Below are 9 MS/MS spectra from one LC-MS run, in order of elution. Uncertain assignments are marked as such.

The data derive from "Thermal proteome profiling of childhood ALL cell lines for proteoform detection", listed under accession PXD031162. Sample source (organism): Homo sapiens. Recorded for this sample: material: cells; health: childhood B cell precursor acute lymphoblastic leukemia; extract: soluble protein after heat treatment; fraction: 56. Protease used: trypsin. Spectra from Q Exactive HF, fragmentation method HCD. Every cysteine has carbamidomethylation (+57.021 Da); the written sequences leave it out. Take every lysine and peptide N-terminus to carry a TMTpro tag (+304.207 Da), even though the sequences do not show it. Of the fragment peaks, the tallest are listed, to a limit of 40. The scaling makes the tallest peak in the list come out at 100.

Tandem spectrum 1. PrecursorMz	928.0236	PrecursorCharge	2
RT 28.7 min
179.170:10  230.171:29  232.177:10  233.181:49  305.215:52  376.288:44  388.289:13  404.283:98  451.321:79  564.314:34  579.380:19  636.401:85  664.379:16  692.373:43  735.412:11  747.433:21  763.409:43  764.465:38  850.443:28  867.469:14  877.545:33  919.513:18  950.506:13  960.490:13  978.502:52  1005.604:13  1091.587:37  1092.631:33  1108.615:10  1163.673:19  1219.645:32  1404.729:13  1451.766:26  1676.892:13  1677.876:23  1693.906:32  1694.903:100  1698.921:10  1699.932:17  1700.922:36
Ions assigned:
* 305.215 = tag ion
* 376.288 = a1
* 404.283 = b1
* 451.321 = y1
* 564.314 = b2
* 579.380 = y2
* 636.401 = y3
* 664.379 = a3
* 692.373 = b3
* 735.412 = a4
* 747.433 = y4-NH3
* 763.409 = b4
* 764.465 = y4
* 850.443 = b5
* 877.545 = y5
* 919.513 = precursor-NH3++
* 950.506 = a6
* 960.490 = b6-H2O
* 978.502 = b6
* 1005.604 = y6
* 1091.587 = b7
* 1092.631 = y7
* 1163.673 = y8
* 1219.645 = b8
* 1404.729 = b10
* 1451.766 = y10
Call: VCQASQLQGQK
Confidence: near certain, 99%
Runners-up: -
Error: +2.6 ppm | Matched intensity: 71%

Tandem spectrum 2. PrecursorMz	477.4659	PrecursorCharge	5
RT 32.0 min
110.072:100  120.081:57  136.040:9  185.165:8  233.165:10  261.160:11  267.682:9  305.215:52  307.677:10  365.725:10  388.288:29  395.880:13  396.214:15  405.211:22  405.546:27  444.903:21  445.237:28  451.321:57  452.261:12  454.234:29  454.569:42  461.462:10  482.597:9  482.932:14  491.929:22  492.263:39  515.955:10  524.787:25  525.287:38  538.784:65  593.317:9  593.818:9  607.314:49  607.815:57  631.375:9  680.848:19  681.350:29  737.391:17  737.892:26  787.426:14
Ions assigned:
* 110.072 = Imm-H
* 120.081 = Imm-F
* 233.165 = int FL-CO
* 261.160 = int FL
* 305.215 = tag ion
* 405.211 = b6+++
* 405.546 = b6+++ isotope
* 451.321 = y1
* 454.234 = b7+++
* 454.569 = b7+++ isotope
* 491.929 = b8+++
* 492.263 = b8+++ isotope
* 538.784 = b5++
* 607.314 = b6++
* 607.815 = b6++ isotope
* 680.848 = b7++
* 681.350 = b7++ isotope
* 737.391 = b8++
* 737.892 = b8++ isotope
Call: YREWHHFLVVNM(ox)K
Confidence: very likely, 90%
Runners-up: -
Error: +0.6 ppm | Matched intensity: 70%

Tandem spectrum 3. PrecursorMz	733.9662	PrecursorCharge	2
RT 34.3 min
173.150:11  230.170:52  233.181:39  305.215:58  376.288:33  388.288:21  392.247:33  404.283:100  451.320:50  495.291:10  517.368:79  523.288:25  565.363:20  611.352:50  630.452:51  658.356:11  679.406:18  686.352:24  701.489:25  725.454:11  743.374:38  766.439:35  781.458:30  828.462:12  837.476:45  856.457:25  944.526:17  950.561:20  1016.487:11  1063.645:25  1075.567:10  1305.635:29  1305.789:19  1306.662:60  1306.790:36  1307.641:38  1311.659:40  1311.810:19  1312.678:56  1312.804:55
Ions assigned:
* 305.215 = tag ion
* 376.288 = a1
* 404.283 = b1
* 451.320 = y1
* 517.368 = b2
* 565.363 = y2
* 630.452 = b3
* 679.406 = y3
* 701.489 = b4
* 725.454 = precursor-NH3++
* 766.439 = y4
* 837.476 = y5
* 950.561 = y6
* 1063.645 = y7
Call: VLIASNNK
Confidence: near certain, 99%
Runners-up: -
Error: +4.4 ppm | Matched intensity: 43%

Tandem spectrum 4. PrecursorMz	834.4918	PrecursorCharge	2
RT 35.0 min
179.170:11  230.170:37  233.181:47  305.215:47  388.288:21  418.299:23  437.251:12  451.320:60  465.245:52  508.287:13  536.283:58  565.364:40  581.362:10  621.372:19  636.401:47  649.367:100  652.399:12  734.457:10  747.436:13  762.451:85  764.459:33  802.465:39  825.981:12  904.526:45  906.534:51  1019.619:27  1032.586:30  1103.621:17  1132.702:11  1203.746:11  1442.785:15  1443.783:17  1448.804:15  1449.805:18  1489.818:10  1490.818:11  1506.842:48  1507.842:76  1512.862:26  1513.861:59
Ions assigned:
* 305.215 = tag ion
* 437.251 = a1
* 451.320 = y1
* 465.245 = b1
* 508.287 = a2
* 536.283 = b2
* 565.364 = y2
* 621.372 = a3
* 636.401 = y3
* 649.367 = b3
* 734.457 = a4
* 747.436 = y4-NH3
* 762.451 = b4
* 764.459 = y4
* 825.981 = precursor-NH3++
* 904.526 = b6
* 906.534 = y6
* 1019.619 = y7
* 1032.586 = b7
* 1103.621 = b8
* 1132.702 = y8
* 1203.746 = y9
Call: CALLAAQANK
Confidence: near certain, 99%
Runners-up: -
Error: +0.3 ppm | Matched intensity: 62%

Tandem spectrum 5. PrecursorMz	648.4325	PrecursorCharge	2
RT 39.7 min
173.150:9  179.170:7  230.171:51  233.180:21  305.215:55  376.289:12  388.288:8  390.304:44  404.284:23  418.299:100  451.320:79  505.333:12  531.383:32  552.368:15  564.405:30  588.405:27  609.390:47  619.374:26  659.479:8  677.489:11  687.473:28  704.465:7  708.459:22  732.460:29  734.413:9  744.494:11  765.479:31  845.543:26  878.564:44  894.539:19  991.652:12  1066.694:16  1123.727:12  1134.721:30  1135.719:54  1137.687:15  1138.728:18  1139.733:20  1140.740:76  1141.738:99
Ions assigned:
* 305.215 = tag ion
* 390.304 = a1
* 418.299 = b1
* 451.320 = y1
* 531.383 = b2
* 552.368 = y2
* 588.405 = b3
* 609.390 = y3
* 659.479 = a4
* 687.473 = b4
* 708.459 = y4
* 744.494 = b5
* 765.479 = y5
* 845.543 = b6
* 878.564 = y6
Call: LLGVGTK
Confidence: toss-up, 50%
Runners-up: LIGVGTK [toss-up, 50%]
These differ only by I and L, which have the same mass.

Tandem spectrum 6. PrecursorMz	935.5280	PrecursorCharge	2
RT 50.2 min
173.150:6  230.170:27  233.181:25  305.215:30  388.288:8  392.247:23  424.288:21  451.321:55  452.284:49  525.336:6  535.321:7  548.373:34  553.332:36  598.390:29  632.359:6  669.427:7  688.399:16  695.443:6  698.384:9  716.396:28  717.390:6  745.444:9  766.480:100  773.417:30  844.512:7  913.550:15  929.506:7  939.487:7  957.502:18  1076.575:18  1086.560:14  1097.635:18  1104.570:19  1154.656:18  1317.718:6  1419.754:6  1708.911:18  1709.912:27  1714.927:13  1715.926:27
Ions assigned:
* 305.215 = tag ion
* 424.288 = a1
* 451.321 = y1
* 452.284 = b1
* 525.336 = a2
* 535.321 = b2-H2O
* 553.332 = b2
* 598.390 = y2
* 669.427 = y3
* 688.399 = a3
* 698.384 = b3-H2O
* 716.396 = b3
* 766.480 = y4
* 773.417 = b4
* 913.550 = y5
* 929.506 = a6
* 939.487 = b6-H2O
* 957.502 = b6
* 1076.575 = a7
* 1086.560 = b7-H2O
* 1097.635 = y7
* 1104.570 = b7
* 1154.656 = y8
* 1317.718 = y9
Call: FTYGPSFPAFK
Confidence: near certain, 99%
Runners-up: -
Error: +4.9 ppm | Matched intensity: 69%

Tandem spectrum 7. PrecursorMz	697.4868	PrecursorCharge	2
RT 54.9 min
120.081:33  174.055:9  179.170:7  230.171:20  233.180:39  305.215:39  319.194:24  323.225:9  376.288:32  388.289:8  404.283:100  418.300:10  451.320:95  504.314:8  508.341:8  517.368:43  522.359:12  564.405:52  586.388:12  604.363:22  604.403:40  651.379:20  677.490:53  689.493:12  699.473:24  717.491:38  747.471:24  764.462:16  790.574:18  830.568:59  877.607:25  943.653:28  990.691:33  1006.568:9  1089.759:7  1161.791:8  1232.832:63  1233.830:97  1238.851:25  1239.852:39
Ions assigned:
* 305.215 = tag ion
* 376.288 = a1
* 404.283 = b1
* 451.320 = y1
* 517.368 = b2
* 564.405 = y2
* 586.388 = b3-H2O
* 604.403 = b3
* 677.490 = y3
* 689.493 = a4
* 699.473 = b4-H2O
* 717.491 = b4
* 790.574 = y4
* 830.568 = b5
* 877.607 = y5
* 943.653 = b6
* 990.691 = y6
Call: VLSILLK
Confidence: very likely, 95%
Runners-up: -
Error: +1.8 ppm | Matched intensity: 58%

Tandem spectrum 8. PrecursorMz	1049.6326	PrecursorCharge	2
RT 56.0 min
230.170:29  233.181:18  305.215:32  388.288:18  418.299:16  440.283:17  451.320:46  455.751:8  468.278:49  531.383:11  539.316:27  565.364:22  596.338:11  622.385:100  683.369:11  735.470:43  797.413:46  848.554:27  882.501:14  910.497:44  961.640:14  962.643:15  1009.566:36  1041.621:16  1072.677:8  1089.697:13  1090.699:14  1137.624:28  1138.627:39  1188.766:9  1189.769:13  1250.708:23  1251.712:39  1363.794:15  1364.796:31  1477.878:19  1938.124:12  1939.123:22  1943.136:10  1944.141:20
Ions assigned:
* 305.215 = tag ion
* 440.283 = a1
* 451.320 = y1
* 468.278 = b1
* 539.316 = b2
* 565.364 = y2
* 596.338 = b3
* 622.385 = y3
* 683.369 = b4
* 735.470 = y4
* 797.413 = b5
* 848.554 = y5
* 882.501 = a6
* 910.497 = b6
* 961.640 = y6
* 962.643 = y6 isotope
* 1009.566 = b7
* 1072.677 = y7-NH3
* 1089.697 = y7
* 1090.699 = y7 isotope
* 1137.624 = b8
* 1138.627 = b8 isotope
* 1188.766 = y8
* 1250.708 = b9
* 1363.794 = b10
Call: YAGSNIVQLLIGNK
Confidence: near certain, 99%
Runners-up: -
Error: +3.0 ppm | Matched intensity: 71%

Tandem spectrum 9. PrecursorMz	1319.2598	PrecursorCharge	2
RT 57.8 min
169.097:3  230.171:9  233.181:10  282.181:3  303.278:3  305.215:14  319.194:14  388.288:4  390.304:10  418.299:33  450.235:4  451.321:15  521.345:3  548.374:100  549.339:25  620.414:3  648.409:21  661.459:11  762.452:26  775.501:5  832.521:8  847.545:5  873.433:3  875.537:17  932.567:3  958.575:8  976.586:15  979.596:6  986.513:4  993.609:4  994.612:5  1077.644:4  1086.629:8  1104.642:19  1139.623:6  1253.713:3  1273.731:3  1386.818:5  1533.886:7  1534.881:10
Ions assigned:
* 169.097 = int PA
* 282.181 = int PAL
* 305.215 = tag ion
* 390.304 = a1
* 418.299 = b1
* 451.321 = y1
* 521.345 = a2
* 548.374 = y2
* 549.339 = b2
* 620.414 = a3
* 648.409 = b3
* 661.459 = y3
* 762.452 = b4
* 775.501 = y4
* 832.521 = y5
* 847.545 = a5
* 875.537 = b5
* 958.575 = b6-H2O
* 976.586 = b6
* 979.596 = y6
* 1086.629 = b7-H2O
* 1104.642 = b7
* 1139.623 = y7
* 1533.886 = y11
* 1534.881 = y11 isotope
Call: LMVNLTQPALLCFGNLPK
Confidence: near certain, 99%
Runners-up: -
Error: +0.3 ppm | Matched intensity: 83%